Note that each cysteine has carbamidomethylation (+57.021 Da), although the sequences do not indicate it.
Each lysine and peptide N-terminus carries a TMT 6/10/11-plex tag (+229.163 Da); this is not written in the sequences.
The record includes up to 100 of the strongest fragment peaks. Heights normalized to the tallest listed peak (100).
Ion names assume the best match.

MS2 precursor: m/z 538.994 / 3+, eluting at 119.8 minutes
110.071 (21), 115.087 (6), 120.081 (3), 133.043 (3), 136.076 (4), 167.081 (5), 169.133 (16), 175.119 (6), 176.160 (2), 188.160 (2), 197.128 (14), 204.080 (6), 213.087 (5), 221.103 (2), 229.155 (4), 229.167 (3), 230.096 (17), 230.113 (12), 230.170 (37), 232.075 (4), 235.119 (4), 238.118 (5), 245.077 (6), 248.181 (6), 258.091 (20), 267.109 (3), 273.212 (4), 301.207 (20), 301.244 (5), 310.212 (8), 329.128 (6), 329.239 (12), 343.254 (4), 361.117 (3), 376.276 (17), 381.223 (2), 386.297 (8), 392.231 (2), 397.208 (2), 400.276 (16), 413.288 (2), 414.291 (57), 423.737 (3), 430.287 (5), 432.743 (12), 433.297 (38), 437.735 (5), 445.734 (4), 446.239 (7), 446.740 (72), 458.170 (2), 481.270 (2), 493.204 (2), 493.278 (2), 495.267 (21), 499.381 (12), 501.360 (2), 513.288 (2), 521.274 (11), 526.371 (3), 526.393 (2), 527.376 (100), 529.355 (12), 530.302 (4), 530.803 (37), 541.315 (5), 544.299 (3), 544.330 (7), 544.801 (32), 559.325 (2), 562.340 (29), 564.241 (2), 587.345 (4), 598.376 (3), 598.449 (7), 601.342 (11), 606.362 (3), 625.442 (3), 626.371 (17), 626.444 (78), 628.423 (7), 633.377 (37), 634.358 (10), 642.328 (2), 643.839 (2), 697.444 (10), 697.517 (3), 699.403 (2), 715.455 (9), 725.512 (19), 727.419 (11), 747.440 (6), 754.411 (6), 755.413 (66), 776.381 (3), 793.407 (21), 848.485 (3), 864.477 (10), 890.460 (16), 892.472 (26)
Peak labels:
376.276	y1+
433.297	y2+
562.340	y3+
633.377	y4+
793.407	y5+
397.208	y5++
890.460	y6+
445.734	y6++
495.267	y7++
544.801	y8++
601.342	y9++
301.207	b1+
414.291	b2+
527.376	b3+
626.444	b4+
725.512	b5+
544.330	y3-H2O+
776.381	y5-NH3+
273.212	a1+
386.297	a2+
499.381	a3+
598.449	a4+
697.517	a5+
169.133	internal-VP-CO
197.128	internal-VP
204.080	internal-CA-CO
230.096	internal-PC-CO
232.075	internal-CA
258.091	internal-PC
329.128	internal-PCA
361.117	internal-CAE
458.170	internal-PCAE
133.043	imm. C(cam)
230.170	cleaved tag
Suggested sequence: ALIVVPCAEGK
Certainty: 99%
Chemical formula: C67[13C]8H129N15[15N]2O19S
Calculated mass: 1613.9580 Da
Bond coverage: 10 of 10
Source protein: Splicing regulatory glutamine/lysine-rich protein 1 (SREK1, A0A4X1UJN2)
Location: 90-100
Stretches of unproven order: none

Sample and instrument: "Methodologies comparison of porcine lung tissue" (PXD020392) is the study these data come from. The sample is from Sus scrofa domesticus. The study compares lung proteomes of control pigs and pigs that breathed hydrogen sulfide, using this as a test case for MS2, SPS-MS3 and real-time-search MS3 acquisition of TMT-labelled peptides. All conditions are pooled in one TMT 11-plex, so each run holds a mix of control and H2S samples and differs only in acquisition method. Conditions of this sample: material: lung tissue; tmt mix: control and hydrogen sulfide inhalation lung samples; fraction: fraction 4. Peptides were produced with trypsin as the protease. Instrument: Orbitrap Fusion Lumos; fragmentation: HCD.